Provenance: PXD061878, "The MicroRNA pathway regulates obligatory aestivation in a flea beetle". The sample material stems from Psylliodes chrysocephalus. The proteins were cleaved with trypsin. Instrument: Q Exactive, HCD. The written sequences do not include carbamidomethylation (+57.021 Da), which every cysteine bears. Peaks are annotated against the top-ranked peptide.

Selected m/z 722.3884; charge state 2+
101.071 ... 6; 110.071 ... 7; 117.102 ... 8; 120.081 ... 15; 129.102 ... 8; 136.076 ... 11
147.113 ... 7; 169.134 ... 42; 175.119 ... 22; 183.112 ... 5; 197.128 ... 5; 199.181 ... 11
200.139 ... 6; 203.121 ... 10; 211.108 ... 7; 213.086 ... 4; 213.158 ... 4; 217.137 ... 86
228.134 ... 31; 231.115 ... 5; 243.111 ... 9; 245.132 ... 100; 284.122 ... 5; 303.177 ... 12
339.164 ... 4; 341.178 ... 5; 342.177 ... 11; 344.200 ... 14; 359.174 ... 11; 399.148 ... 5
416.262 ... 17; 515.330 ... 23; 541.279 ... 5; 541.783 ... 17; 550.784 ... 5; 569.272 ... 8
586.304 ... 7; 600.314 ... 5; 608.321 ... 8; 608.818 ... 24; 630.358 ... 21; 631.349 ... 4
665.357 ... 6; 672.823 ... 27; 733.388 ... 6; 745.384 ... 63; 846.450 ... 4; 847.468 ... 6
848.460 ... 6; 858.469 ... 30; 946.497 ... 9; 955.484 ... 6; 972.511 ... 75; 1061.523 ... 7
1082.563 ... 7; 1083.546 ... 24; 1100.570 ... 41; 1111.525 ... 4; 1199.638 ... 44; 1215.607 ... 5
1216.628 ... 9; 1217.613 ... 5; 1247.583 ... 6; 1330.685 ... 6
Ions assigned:
b2: 245.13
a2: 217.14
y8: 972.51
y6: 745.38
y10: 1199.64
y9: 1100.57
VQ internal: 228.13
y7: 858.47
y9-NH3: 1083.55
y4: 515.33
y1: 175.12
y5: 630.36
y9-H2O^2+: 541.78
y3: 416.26
b3: 344.20
y2: 303.18
VQN internal: 342.18
MVQ internal: 359.17
MV-CO internal: 203.12
QN internal: 243.11
b5-NH3: 569.27
y9-H2O: 1082.56
b5: 586.30
y8-NH3: 955.48
y11: 1330.69
VQ-CO internal: 200.14
Q immonium: 101.07
MV internal: 231.12
y9^2+: 550.78
VL internal: 213.16
Plausible peptides:
1. IMVQNIDDVLQR - confident
Calculated mass: 1442.7551 Da
Error: +4.9 ppm
Explained intensity: 71%
From protein: Vesicle-trafficking protein SEC22b-B (PSYICH_LOCUS7579, A0A9P0CW58)
Protein positions: 148-159
Taxon: Psylliodes chrysocephalus
Precursor neutral mass: 1442.762 Da